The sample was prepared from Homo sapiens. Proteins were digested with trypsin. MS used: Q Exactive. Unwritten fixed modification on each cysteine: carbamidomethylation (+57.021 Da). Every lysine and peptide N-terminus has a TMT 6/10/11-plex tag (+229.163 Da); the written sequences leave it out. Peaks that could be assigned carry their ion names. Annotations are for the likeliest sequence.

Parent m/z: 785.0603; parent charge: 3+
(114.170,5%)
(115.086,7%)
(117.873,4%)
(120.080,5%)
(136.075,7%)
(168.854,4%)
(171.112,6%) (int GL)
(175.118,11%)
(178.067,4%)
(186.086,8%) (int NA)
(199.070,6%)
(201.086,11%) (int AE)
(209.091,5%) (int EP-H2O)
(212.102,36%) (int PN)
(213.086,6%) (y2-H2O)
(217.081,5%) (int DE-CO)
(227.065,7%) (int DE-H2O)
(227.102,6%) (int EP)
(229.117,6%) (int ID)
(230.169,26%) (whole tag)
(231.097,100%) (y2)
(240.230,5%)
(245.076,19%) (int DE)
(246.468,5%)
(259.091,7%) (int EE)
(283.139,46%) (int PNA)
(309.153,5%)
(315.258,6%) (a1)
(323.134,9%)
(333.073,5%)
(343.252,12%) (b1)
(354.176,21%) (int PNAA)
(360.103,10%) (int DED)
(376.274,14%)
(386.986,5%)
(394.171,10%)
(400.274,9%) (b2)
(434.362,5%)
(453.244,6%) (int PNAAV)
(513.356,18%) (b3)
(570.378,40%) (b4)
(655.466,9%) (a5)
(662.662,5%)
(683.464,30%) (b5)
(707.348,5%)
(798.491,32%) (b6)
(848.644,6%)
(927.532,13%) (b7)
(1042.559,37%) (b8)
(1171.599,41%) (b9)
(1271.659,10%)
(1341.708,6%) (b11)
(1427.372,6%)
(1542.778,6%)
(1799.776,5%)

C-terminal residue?
D, aspartate.

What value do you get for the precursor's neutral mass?
2352.159 Da, obtained as 3 × (m/z − 1.00728).

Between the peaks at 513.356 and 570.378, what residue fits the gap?
gap=57.022; residue=glycine (G); residue mass=57.021

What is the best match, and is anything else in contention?
  LGLGIDEDEVAAEEPNAAVPD (0.99)